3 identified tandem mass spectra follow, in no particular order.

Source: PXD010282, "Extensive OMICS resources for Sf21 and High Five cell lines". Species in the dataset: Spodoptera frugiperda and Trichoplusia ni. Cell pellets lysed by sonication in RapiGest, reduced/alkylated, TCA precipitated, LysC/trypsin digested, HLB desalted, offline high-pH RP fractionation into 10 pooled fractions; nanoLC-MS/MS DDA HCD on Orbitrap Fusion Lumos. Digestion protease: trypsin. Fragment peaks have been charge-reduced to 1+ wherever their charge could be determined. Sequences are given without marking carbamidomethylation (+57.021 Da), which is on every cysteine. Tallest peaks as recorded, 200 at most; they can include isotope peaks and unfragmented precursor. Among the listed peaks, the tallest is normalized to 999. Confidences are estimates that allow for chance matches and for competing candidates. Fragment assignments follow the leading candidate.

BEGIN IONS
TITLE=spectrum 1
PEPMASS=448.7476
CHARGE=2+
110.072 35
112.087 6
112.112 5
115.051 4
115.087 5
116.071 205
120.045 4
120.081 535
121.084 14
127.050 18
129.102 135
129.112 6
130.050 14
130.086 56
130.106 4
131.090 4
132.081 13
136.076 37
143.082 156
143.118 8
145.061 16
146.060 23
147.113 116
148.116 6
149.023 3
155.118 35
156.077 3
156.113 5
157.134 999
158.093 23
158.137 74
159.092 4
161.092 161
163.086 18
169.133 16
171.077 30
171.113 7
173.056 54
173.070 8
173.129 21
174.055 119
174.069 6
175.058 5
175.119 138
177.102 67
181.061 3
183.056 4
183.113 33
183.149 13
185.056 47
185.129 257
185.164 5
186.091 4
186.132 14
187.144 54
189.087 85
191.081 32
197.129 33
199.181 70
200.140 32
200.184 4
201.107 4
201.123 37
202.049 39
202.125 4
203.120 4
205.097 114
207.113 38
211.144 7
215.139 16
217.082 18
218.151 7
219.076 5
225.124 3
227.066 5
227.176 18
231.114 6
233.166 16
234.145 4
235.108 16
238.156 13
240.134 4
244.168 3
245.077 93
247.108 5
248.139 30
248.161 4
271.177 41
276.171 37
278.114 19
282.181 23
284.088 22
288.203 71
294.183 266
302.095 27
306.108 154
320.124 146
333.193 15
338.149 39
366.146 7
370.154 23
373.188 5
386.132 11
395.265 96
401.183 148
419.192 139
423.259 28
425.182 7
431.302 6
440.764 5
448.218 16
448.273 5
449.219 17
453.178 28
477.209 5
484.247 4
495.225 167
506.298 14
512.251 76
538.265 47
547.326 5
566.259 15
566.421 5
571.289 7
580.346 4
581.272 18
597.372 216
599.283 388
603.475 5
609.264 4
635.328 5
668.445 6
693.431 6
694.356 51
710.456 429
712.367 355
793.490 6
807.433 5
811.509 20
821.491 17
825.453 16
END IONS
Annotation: imm. F 120.081, imm. F isotope 121.084, y1-18 129.102, y1-17 130.086, y1-17 isotope 131.090, y1 147.113, y1 isotope 148.116, a2 157.134, a2 isotope 158.137, imm. W 159.092, LS-28 internal 173.129, LS-18 internal 183.113, b2 185.129, b2 isotope 186.132, LL-28 internal 199.181, LL-28 internal isotope 200.184, LS internal 201.123, LS internal isotope 202.125, LL internal 227.176, y2-18 276.171, SW(diox)-28 internal 278.114, y2 294.183, SW(diox) internal 306.108, W(diox)F-28 internal 338.149, W(diox)F internal 366.146, LSW(diox)-18 internal 401.183, LSW(diox) internal 419.192, SW(diox)F internal 453.178, y3-17 495.225, y3 512.251, LSW(diox)F internal 566.259, y4-18 581.272, y4 599.283, y5-18 694.356, y5 712.367, y6-18 807.433, y6 825.453
Interpretation: ALLSW(diox)FK (confidence 90%)
Elemental formula: C44H65N9O11
Theoretical neutral mass: 895.4804 Da
Protein: Putative rRNA methyltransferase (LOC118266731, A0A2H1VBU3)

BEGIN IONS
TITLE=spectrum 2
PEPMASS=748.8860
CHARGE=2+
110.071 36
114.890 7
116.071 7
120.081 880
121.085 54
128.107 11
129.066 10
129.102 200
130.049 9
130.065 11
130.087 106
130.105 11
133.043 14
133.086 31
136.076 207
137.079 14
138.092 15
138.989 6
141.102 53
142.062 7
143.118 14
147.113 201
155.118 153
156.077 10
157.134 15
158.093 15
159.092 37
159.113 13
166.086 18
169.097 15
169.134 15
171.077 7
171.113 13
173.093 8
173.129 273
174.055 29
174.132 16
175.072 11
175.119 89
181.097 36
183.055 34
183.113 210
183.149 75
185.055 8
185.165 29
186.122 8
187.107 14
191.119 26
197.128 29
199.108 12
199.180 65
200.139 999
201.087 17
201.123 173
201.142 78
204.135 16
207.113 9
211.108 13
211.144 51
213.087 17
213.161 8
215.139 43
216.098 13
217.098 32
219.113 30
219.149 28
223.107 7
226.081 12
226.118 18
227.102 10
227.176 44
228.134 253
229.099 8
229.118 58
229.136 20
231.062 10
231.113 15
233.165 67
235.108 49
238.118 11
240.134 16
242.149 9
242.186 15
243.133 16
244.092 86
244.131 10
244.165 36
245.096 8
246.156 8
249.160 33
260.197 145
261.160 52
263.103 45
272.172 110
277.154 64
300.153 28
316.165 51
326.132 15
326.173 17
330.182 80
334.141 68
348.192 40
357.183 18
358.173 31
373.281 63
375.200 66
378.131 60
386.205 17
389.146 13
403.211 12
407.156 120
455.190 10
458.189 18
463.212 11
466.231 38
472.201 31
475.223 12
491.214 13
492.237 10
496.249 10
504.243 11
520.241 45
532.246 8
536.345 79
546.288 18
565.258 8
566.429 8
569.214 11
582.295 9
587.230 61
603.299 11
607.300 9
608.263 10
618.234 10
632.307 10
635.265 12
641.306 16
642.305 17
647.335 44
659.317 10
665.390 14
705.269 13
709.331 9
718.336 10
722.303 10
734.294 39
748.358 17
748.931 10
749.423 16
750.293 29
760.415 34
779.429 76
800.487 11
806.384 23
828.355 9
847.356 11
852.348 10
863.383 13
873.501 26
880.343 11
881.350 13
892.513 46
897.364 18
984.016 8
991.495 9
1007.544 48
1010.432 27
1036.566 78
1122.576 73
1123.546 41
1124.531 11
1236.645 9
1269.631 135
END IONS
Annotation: imm. F 120.081, imm. F isotope 121.085, y1-18 129.102, y1-17 130.087, imm. Y 136.076, imm. Y isotope 137.079, y1 147.113, IL-28 internal 199.180, a2 200.139, DI-28 internal 201.123, a2 isotope 201.142, b2-17 211.108, NE-28 internal 216.098, NE-18 internal 226.081, IL internal 227.176, b2 228.134, DI internal 229.118, b2 isotope 229.136, DD internal 231.062, LF-28 internal 233.165, FD-28 internal 235.108, y2-18 242.186, NE internal 244.092, NE internal isotope 245.096, YI-28 internal 249.160, y2 260.197, LF internal 261.160, FD internal 263.103, YI internal 277.154, b3-17 358.173, y3 373.281, b3 375.200, FDD internal 378.131, NEY-18 internal 389.146, NEY internal 407.156, DDIN internal 458.189, DINE internal 472.201, LFDD internal 491.214, INEY internal 520.241, y4 536.345, y5 665.390, b6 718.336, y6 779.429, y7 892.513, y8 1007.544, y9 1122.576, y10 1269.631
Interpretation: NLFDDINEYILK (confidence 99%)
Elemental formula: C69H105N15O22
Theoretical neutral mass: 1495.7559 Da
Protein: non-specific serine/threonine protein kinase (LOC118273317, A0A9R0EN28)
Cleavage: one end was not made by the enzyme

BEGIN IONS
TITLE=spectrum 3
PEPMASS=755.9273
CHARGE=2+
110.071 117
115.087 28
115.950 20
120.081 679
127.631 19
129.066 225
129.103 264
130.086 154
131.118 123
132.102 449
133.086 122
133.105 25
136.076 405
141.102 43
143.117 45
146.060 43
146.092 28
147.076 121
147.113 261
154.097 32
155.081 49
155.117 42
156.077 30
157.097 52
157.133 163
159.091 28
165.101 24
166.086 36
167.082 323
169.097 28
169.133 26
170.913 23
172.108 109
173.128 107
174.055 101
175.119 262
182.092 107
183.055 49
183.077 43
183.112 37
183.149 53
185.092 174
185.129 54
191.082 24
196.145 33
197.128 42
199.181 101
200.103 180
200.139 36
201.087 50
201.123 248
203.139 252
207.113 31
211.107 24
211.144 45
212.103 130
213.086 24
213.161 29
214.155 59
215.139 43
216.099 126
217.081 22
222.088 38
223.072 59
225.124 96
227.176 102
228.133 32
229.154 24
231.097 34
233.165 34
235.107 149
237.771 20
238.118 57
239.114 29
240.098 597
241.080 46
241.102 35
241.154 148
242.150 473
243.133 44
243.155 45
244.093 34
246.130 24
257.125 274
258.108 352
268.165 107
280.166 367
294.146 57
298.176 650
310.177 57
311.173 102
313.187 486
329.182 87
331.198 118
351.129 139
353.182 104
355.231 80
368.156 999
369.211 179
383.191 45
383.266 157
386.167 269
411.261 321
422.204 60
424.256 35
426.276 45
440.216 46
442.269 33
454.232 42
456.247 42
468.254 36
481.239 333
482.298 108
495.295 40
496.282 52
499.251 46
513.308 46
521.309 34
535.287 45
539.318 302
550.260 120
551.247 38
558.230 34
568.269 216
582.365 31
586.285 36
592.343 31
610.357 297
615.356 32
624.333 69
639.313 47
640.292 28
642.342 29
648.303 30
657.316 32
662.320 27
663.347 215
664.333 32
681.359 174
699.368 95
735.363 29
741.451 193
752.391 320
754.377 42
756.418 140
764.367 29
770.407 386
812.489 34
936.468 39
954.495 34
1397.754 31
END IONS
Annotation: y1 132.102, y1 isotope 133.105, y2-18 185.129, y2 203.139, b2-18 240.098, b2-17 241.080, b2-18 isotope 241.102, b2 258.108, PSL-18 internal 280.166, PSL internal 298.176, QLS-18 internal 311.173, y3-18 313.187, QLS internal 329.182, y3 331.198, LLQ internal 355.231, b3-18 368.156, SLAP internal 369.211, b3 386.167, PSLL internal 411.261, QLSL internal 442.269, b4-18 481.239, b4 499.251, PSLLQ internal 539.318, b5-18 568.269, b5 586.285, PSLLQA internal 610.357, b6-18 681.359, b6 699.368, y7 741.451, b7-18 752.391, b7 770.407, y8 812.489, b9 954.495
Interpretation: EQQLSLAPSLLQAI (confidence 99%)
Elemental formula: C67H115N17O22
Theoretical neutral mass: 1509.8403 Da
Cleavage: one end was not made by the enzyme